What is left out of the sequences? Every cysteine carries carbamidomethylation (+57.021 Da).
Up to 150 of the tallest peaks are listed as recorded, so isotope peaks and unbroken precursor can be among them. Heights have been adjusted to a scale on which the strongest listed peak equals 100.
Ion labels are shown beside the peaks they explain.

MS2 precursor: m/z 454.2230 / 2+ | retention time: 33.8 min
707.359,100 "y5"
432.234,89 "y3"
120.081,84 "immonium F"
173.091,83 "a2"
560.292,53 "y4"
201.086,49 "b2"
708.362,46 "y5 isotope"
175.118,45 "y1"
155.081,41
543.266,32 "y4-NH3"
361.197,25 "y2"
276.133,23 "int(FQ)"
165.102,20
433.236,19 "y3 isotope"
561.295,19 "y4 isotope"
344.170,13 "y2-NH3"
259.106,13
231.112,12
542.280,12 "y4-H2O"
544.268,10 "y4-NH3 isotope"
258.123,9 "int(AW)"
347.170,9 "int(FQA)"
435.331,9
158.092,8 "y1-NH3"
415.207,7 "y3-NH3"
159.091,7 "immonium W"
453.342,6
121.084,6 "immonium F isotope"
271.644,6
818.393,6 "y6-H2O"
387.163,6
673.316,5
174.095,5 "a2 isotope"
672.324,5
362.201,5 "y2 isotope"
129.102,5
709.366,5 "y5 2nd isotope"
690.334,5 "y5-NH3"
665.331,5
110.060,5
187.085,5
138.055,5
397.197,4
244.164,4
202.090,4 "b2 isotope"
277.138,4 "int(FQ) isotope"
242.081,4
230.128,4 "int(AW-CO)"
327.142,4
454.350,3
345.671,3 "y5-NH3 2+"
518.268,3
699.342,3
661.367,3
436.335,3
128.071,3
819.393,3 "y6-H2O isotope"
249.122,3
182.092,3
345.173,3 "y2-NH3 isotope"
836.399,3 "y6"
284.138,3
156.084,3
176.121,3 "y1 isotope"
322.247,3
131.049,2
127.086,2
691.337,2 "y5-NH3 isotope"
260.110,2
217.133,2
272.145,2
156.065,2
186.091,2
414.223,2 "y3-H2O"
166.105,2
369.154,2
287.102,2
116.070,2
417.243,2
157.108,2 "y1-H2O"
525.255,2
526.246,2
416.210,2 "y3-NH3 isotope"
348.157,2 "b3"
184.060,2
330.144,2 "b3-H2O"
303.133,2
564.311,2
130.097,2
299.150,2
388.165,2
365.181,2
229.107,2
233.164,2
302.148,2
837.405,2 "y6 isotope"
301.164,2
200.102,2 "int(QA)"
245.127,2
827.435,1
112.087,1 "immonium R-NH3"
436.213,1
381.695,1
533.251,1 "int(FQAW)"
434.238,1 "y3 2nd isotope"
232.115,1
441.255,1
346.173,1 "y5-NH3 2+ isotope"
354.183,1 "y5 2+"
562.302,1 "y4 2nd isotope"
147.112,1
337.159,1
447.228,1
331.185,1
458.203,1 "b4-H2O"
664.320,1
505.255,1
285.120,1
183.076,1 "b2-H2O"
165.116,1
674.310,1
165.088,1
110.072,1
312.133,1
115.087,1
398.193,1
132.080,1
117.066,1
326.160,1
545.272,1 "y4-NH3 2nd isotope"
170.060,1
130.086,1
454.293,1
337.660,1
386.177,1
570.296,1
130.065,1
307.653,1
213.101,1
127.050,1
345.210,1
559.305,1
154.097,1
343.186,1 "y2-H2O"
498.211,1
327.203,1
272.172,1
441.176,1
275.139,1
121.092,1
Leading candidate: AEFQAWR (99%)
Mods: none
Formula: C42H58N12O11
Calculated mass: 906.4348 Da
Backbone bonds with an ion: 6 of 6
Taxon: Homo sapiens
Order not fixed by the main ion series: none

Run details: Organism of origin: Homo sapiens. Fragmentation mode: HCD.